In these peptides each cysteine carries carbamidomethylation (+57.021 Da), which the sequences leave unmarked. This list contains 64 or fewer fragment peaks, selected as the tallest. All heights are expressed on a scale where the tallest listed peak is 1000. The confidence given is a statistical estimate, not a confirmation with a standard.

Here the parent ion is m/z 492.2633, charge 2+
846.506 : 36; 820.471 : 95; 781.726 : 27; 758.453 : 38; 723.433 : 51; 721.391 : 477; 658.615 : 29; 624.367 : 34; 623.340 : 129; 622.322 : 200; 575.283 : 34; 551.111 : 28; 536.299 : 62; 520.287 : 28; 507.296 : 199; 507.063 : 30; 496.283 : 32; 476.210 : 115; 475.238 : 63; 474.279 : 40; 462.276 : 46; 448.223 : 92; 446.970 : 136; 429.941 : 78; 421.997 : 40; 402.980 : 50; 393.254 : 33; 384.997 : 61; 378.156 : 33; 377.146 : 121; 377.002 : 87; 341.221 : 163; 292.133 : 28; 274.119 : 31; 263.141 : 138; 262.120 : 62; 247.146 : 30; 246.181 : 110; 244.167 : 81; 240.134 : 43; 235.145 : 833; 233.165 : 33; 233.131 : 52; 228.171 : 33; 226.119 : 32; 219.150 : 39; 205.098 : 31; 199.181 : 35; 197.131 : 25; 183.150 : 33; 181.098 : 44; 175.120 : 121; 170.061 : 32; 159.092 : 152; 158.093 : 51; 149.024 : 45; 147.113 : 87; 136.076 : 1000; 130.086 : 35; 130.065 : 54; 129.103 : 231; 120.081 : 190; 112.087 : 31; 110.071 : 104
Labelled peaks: 120.081 (imm F), 129.103 (y1-18), 130.086 (y1-17), 136.076 (imm Y), 147.113 (y1), 205.098 (int. GF), 219.150 (int. FV-28), 228.171 (y2-18), 235.145 (a2), 246.181 (y2), 247.146 (int. FV), 262.120 (int. GGF), 263.141 (b2), 377.146 (int. DGGF), 393.254 (y3), 507.296 (y5), 622.322 (y6), 721.391 (y7), 820.471 (y8)
Best hit: YVVDGGFVK (firm, 99%)
Elemental formula: C47H70N10O13; Backbone bonds with an ion: 7 of 8; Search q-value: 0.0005; From protein: Probable ATP-dependent RNA helicase DHX40 (DHX40, Q8IX18)

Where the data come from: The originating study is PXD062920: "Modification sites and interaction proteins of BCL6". The sample originates from Homo sapiens. Recorded for this sample: material: BCL6 immunocomplex gel band; extract: BCL6 immunoprecipitation, in-gel trypsin digest; treatment: bait: BCL6. The protein sample was treated with trypsin for digestion. The peptide ions were fragmented by HCD; the mass spectrometer was Orbitrap Fusion Lumos.